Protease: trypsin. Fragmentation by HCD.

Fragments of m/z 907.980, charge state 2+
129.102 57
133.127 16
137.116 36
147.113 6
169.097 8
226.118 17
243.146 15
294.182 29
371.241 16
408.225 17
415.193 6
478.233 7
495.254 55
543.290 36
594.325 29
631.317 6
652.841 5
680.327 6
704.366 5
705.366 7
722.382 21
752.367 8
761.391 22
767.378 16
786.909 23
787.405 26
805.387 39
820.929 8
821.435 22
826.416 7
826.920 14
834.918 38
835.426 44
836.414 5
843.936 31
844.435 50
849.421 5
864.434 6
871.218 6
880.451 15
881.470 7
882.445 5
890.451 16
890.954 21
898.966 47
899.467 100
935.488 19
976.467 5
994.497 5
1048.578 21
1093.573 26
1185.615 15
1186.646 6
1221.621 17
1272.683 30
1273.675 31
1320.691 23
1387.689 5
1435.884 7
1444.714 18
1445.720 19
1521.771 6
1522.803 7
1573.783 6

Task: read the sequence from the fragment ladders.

A neutral mass of 1813.945 Da follows from the precursor at m/z 907.980 with charge 2+.

y series (read from the C-terminus; start 19.018, water plus a proton):
y1 147.113: +128.095 = K
y2 294.182: +147.069 = F
y3 408.225: +114.043 = N
y4 495.254: +87.029 = S
y5 594.325: +99.071 = V
y6 722.382: +128.057 = Q
y8 935.488: +213.106 = a gap that could be G + R, or N + V
y9 1048.578: +113.090 = L/I
y11 1272.683: +224.105 = a gap that could be H + S
y13 1444.714: +172.031 = a gap that could be D + G
Last y -> MH+ (whole peptide): 370.24 = an unread stretch

b ions: N-terminus first, starting mass one proton (1.007):
b2 243.146: +242.139 = a gap that could be E + L/I, or K + N
b3 371.241: +128.095 = K
b5 543.290: +172.049 = a gap that could be D + G
b7 767.378: +224.088 = a gap that could be H + S
b8 880.451: +113.073 = L/I
b9 994.497: +114.046 = N
b10 1093.573: +99.076 = V
b11 1221.621: +128.048 = Q
b12 1320.691: +99.070 = V
b14 1521.771: +201.080 = a gap that could be N + S
Last b -> MH+ - H2O (whole peptide): 275.17 = a gap that could be F + K

These singly charged ions give only part of the sequence: <gap 242.139>K<gap 172.049><gap 224.088>LNVQVSNFK. L stands for leucine or isoleucine, which have the same mass.

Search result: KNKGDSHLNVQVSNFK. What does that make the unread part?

KN weighs 242.138, for the gap of 242.139.
GD weighs 172.048, for the gap of 172.049.
SH weighs 224.091, for the gap of 224.088.
The whole peptide comes to 1813.943 Da, against 1813.945 measured.

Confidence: high, 99%
Peak assignments: 147.11 [y1+ +K], 294.18 [y2+ +F], 408.23 [y3+ +N], 495.25 [y4+ +S], 594.33 [y5+ +V], 722.38 [y6+ +Q], 935.49 [y8+ +NV], 1048.58 [y9+ +L], 1185.62 [y10+ +H], 1272.68 [y11+ +S], 1387.69 [y12+ +D], 1444.71 [y13+ +G], 786.91 [y14++ +K], 843.94 [y15++ +N], 243.15 [b2+ +KN], 371.24 [b3+ +K], 543.29 [b5+ +GD], 767.38 [b7+ +SH], 880.45 [b8+ +L], 994.50 [b9+ +N], 1093.57 [b10+ +V], 1221.62 [b11+ +Q], 1320.69 [b12+ +V], 704.37 [b13++ +S], 1521.77 [b14+ +N], 761.39 [b14++], 834.92 [b15++ +F], 129.10 [y1-H2O+], 478.23 [y4-NH3+], 705.37 [y6-NH3+], 835.43 [y15-NH3++], 226.12 [b2-NH3+], 826.42 [b15-NH3++], 898.97 [precursor-H2O++], 899.47 [precursor-NH3++], 415.19 [int. NKGD], 787.41 [y14++ isotope], 826.92 [b15-NH3++ isotope], 844.44 [y15++ isotope], 1445.72 [y13+ isotope]